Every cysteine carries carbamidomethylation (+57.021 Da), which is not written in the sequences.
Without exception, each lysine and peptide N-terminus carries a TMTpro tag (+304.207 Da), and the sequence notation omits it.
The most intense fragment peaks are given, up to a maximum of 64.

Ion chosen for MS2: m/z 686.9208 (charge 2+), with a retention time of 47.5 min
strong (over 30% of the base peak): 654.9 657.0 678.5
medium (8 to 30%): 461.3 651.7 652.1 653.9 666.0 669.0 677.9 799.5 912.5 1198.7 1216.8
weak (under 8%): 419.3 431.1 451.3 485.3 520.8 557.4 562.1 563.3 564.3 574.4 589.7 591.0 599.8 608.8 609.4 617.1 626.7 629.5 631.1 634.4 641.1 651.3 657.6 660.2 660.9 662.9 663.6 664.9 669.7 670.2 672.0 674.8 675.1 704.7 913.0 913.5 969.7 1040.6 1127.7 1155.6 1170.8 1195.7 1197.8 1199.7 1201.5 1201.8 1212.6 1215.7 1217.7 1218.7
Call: RLPGAAVASAR
ID confidence: firm, 99%
Alternatives: -
Modified residues: only the fixed ones | Error: -0.1 ppm | Explained intensity: 18% | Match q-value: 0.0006 | Source protein: Neprosin PEP catalytic domain-containing protein (KY5_7519, A0A291QLY1) | Protein positions: 27-37 | Measured neutral mass: 1371.827 Da | Stretches of unproven order: L2-V7, A8-S9
Peak identities: 461.3: b1 | 485.3: y5-18 | 677.9: p-18^2+ | 799.5: b5 or y9 | 912.5: y10 | 969.7: b7 | 1127.7: b9 | 1170.8: a10 | 1198.7: b10 | 1199.7: b10 isotope

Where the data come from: In terms of species, the sample is from Streptomyces formicae. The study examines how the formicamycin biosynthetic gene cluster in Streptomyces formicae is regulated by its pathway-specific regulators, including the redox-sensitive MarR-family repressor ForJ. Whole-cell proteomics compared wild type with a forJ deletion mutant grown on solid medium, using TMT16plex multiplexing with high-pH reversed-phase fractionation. The sample: material: whole-cell biomass; medium: SFM agar; time: 5 days growth. Peptides were produced with trypsin as the protease. Instrument: Orbitrap Eclipse, CID. Fragments were measured at unit resolution, so match them within 0.5 m/z.